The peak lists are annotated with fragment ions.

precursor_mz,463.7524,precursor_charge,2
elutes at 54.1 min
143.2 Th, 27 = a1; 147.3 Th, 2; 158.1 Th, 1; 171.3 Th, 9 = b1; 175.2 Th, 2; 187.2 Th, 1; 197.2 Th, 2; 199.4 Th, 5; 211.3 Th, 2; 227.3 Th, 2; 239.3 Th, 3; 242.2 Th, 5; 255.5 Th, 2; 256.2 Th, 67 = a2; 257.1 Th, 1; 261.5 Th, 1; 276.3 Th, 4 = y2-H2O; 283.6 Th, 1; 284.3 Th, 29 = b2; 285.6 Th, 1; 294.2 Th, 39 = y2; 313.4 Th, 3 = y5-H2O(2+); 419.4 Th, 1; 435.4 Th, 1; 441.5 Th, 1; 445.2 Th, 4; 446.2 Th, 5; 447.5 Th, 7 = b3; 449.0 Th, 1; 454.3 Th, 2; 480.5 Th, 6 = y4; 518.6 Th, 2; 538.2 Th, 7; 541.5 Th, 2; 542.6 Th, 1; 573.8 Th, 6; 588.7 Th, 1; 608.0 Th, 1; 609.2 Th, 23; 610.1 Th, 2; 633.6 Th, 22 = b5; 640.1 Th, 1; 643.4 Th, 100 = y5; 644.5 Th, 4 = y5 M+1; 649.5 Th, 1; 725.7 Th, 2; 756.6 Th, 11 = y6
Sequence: [+57.0215]-ILYADFK, probability 0.90
Elemental formula: C45H67N9O12
Theoretical neutral mass: 925.4909 Da
Cleavages seen: 4 of 6
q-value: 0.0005
Order not shown by the fragments: A4-D5, F6-K7

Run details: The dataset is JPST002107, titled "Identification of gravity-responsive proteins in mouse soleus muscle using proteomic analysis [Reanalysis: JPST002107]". Sample organism: Mus musculus. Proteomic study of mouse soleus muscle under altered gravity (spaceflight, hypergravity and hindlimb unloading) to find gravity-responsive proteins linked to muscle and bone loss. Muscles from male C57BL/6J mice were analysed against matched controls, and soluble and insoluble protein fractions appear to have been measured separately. Peptides were generated by digestion with trypsin. Measured on LTQ Orbitrap Elite (CID). Expect fragment mass errors of up to 0.5 m/z.